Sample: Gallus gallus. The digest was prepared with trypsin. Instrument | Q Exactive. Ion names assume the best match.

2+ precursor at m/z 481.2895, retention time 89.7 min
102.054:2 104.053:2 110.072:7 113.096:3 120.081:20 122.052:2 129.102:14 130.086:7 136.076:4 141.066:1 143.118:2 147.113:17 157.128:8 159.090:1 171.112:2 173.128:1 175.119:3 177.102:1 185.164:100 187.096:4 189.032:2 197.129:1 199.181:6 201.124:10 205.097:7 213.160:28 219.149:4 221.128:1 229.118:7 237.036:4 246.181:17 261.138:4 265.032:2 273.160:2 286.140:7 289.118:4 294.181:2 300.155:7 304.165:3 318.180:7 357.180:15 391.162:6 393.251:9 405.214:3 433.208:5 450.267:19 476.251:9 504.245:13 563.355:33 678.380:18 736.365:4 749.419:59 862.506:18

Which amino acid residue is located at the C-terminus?
K (lysine).

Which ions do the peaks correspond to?
185.164 a2 | 749.419 y7 | 563.355 y5 | 213.160 b2 | 120.081 F immonium | 450.267 y4 | 862.506 y8 | 678.380 y6 | 246.181 y2 | 147.113 y1 | 129.102 y1-H2O | 201.124 int. DI-CO | 393.251 y3 | 318.180 int. IGF | 286.140 int. DIG | 229.118 int. DI | 300.155 int. LAD | 130.086 y1-NH3 | 205.097 int. GF | 433.208 int. DIGF | 304.165 int. GFV | 143.118 int. IG-CO | 171.112 int. IG | 177.102 int. GF-CO

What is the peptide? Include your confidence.
1. VLADIGFVK	99%